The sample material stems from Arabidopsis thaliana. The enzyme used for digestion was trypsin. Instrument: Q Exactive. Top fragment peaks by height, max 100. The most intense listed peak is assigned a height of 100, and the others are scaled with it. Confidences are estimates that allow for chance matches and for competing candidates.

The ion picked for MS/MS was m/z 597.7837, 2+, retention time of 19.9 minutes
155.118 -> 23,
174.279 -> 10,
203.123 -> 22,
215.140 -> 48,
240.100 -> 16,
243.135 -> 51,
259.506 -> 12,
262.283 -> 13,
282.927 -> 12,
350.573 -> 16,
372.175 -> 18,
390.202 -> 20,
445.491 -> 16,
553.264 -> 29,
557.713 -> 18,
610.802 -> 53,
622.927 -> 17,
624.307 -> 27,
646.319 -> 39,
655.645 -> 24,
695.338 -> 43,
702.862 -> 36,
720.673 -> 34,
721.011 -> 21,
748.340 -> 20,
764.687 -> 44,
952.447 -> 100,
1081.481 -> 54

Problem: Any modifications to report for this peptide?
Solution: No.

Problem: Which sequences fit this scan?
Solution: IEEQAAYNEK
ID confidence: 99%

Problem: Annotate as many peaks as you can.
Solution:
215.140 → a2+
243.135 → b2+
372.175 → b3+
390.202 → y3+
553.264 → y4+
624.307 → y5+
695.338 → y6+
952.447 → y8+
1081.481 → y9+

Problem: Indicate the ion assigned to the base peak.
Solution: m/z: 952.447 | Ion: y8+ | Description: the last 8 residues (EQAAYNEK), charge 1+

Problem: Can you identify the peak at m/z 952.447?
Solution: At m/z 952.447 the ion is y8+, which denotes the last 8 residues (EQAAYNEK), charge 1+.

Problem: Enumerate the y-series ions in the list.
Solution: y3, y4, y5, y6, y8 and y9.